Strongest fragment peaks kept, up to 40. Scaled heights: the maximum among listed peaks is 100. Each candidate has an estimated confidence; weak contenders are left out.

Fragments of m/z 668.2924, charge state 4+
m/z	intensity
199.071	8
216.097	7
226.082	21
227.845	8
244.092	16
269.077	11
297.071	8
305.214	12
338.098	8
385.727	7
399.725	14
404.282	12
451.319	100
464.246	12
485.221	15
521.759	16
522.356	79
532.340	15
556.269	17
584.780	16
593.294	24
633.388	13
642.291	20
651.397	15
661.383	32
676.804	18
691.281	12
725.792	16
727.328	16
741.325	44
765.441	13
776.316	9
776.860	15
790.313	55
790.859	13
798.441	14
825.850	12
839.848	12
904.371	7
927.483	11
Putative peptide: [TMTpro]-VQEHEDS[Phospho]GDS[Phospho]EVENEAK[TMTpro] - 0.99
Modified residues: a TMTpro tag on the N-terminus, phosphorylation on S7, phosphorylation on S10 and a TMTpro tag on K17; Monoisotopic mass: 2669.1392 Da; Precursor error: +0.5 ppm; Intensity explained: 72%; Bond coverage: 11 of 16; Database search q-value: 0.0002; Protein match: U3 small nucleolar RNA-associated protein 18 homolog (UTP18, Q9Y5J1); Species: Homo sapiens; Measured neutral mass: 2669.140 Da
Assigned peaks:
216.097: EN-CO internal
226.082: EN-H2O internal
244.092: EN internal
305.214: whole tag
399.725: b4++
404.282: b1
451.319: y1
464.246: b5++
521.759: b6++
522.356: y2
532.340: b2
556.269: b7-H3PO4++
584.780: b8-H3PO4++
633.388: a3
642.291: b9-H3PO4++
651.397: y3
661.383: b3
691.281: b9++
725.792: b10-H3PO4++
765.441: y4
790.313: b11-H3PO4++
798.441: b4
839.848: b12-H3PO4++
904.371: b13-H3PO4++
927.483: b5

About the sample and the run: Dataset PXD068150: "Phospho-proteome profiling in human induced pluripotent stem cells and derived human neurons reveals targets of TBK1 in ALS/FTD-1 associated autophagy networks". Source species: Homo sapiens. enzyme=trypsin. The technique used to fragment the peptides was HCD.